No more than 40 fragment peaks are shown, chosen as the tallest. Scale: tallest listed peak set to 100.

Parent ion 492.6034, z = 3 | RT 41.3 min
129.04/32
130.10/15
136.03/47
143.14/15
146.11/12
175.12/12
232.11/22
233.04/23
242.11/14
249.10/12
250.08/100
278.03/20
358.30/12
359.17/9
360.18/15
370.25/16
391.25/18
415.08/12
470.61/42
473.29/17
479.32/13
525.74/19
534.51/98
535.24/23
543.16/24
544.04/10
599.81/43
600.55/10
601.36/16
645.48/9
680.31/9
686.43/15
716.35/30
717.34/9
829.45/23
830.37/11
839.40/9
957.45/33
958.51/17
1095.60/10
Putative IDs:
* NYLQQLDQLKGR: 99%
PTMs: none | Monoisotopic mass: 1474.7892 Da | Error: -0.6 ppm | Explained intensity: 54% | Bonds covered: 10 of 11 | Precursor neutral mass: 1474.788 Da
Fragment ions: 250.08 is a2 | 136.03 is imm(Y) | 599.81 is y10 2+ | 957.45 is y8 | 716.35 is y6 | 543.16 is y9 2+ | 829.45 is y7 | 232.11 is y2 | 278.03 is b2 | 391.25 is b3 | 958.51 is y8 iso1 | 473.29 is y4 | 601.36 is y5 | 360.18 is y3 | 479.32 is y8 2+ | 415.08 is y7 2+ | 175.12 is y1 | 830.37 is y7 iso1 | 717.34 is y6 iso1

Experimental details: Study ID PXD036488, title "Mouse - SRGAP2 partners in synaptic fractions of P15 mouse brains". Origin (species): Mus musculus. Sample conditions: strain: Swiss; material: brain synaptic membrane fraction; time: postnatal day 15; extract: co-immunoprecipitation, on-bead tryptic digest. Proteins were cut into peptides with trypsin. Run on Orbitrap Fusion, fragmented with HCD. Fragment tolerance: 0.5 m/z.